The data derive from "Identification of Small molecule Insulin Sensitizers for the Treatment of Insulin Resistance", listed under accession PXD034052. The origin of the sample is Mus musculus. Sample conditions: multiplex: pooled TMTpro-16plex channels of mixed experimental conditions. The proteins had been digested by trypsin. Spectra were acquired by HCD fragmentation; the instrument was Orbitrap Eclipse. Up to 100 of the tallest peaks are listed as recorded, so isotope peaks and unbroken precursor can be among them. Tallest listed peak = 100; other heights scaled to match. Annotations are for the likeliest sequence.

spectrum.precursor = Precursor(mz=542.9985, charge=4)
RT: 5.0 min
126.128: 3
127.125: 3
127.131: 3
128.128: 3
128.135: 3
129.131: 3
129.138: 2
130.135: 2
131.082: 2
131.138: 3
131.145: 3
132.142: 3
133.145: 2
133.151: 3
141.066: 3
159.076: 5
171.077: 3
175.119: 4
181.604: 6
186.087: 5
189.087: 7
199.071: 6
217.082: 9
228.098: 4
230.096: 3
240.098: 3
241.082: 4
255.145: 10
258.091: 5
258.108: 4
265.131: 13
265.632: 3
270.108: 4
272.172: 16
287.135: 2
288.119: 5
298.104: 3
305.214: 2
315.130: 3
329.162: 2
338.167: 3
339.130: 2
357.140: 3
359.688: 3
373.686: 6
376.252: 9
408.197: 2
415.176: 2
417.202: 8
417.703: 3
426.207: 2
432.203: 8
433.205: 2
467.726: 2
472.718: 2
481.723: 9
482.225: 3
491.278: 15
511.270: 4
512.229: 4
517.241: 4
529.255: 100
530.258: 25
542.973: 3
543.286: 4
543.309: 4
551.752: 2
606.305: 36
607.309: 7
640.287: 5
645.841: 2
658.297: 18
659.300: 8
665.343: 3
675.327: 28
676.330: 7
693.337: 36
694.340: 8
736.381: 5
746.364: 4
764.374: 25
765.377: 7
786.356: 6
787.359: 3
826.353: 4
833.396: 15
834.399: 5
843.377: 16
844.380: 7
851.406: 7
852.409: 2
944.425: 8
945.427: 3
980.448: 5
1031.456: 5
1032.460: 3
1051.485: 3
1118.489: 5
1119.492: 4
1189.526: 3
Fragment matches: reporter 126.128, reporter 127.125, reporter 127.131, reporter 128.128, reporter 128.135, reporter 129.131, reporter 129.138, reporter 130.135, internal SA-CO 131.082, reporter 131.138, reporter 131.145, reporter 132.142, reporter 133.145, reporter 133.151, internal SA-H2O 141.066, internal SA 159.076, internal ST-H2O 171.077, y1 175.119, internal GQ 186.087, internal ST 189.087, internal SE-H2O 199.071, internal SE 217.082, internal PC[+57.0215]-CO 230.096, internal QE-H2O 240.098, y2-NH3 255.145, internal PC[+57.0215] 258.091, internal QE 258.108, y4²⁺ 265.131, y4²⁺ 13C 265.632, internal ASE-H2O 270.108, y2 272.172, internal TGQ 287.135, internal ASE 288.119, whole tag 305.214, internal GQE 315.130, b1 376.252, y3-NH3 415.176, y3 432.203, y3 13C 433.205, y8²⁺ 472.718, b2 491.278, y4-NH3 512.229, y4 529.255, y4 13C 530.258, b3 606.305, b3 13C 607.309, y5-H2O 640.287, y5 658.297, y5 13C 659.300, a4 665.343, b4-H2O 675.327, b4-H2O 13C 676.330, b4 693.337, b4 13C 694.340, a5 736.381, b5-H2O 746.364, b5 764.374, b5 13C 765.377, y6 786.356, y6 13C 787.359, y7-NH3 826.353, b6-H2O 833.396, b6-H2O 13C 834.399, y7 843.377, y7 13C 844.380, b6 851.406, b6 13C 852.409, y8 944.425, y8 13C 945.427, b7 980.448, y9 1031.456, y9 13C 1032.460, b8 1051.485, y10 1118.489, y10 13C 1119.492, y11 1189.526
Suggested sequence: [+304.2071]-ADDSASEASSTGQEPC[+57.0215]PR
P(correct): 0.99
Calculated monoisotopic mass: 2167.9612 Da; Precursor error: +1.7 ppm; Protein's organism: Mus musculus; Observed mass: 2167.965 Da